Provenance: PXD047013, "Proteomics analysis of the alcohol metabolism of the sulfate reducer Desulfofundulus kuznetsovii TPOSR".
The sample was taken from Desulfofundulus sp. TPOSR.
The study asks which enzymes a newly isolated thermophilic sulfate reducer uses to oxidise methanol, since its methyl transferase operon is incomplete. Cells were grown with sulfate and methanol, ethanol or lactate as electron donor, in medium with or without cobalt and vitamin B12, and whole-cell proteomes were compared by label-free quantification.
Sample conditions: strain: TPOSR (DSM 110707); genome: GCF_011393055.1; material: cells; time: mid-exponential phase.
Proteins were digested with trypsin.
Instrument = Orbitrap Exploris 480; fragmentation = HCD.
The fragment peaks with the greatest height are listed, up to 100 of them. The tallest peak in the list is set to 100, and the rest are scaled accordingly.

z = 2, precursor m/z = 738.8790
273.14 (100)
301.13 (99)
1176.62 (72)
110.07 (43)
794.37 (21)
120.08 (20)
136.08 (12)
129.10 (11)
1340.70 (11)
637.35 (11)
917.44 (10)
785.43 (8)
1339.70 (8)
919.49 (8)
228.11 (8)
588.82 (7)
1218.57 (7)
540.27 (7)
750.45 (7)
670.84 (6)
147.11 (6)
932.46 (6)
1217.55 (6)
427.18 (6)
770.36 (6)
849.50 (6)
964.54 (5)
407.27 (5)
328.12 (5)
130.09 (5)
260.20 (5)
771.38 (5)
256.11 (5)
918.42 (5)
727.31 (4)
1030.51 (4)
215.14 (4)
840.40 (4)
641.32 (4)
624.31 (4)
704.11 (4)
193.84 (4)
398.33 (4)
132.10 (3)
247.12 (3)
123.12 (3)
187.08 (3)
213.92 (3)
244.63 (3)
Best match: HYPDDVLTEFIK
Assignment confidence: very strong, 99%
Alternatives: -
Calculated mass: 1475.7296 Da | Matched intensity: 77% | Backbone bonds with an ion: 8 of 11 | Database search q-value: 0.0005 | Observed mass: 1475.743 Da | Stretches of unproven order: P3-D4, D5-V6, T8-E9
Ions assigned: 110.07 imm H, 120.08 imm F, 129.10 y1-H2O, 130.09 y1-NH3, 136.08 imm Y, 147.11 y1, 215.14 int LT, 260.20 y2, 273.14 a2, 301.13 b2, 328.12 int PDD, 407.27 y3, 427.18 int PDDV, 540.27 int PDDVL, 588.82 y10²⁺, 637.35 y5, 641.32 int PDDVLT, 727.31 b6, 750.45 y6, 840.40 b7, 964.54 y8, 1176.62 y10, 1217.55 b10, 1339.70 y11, 1340.70 y11 M+1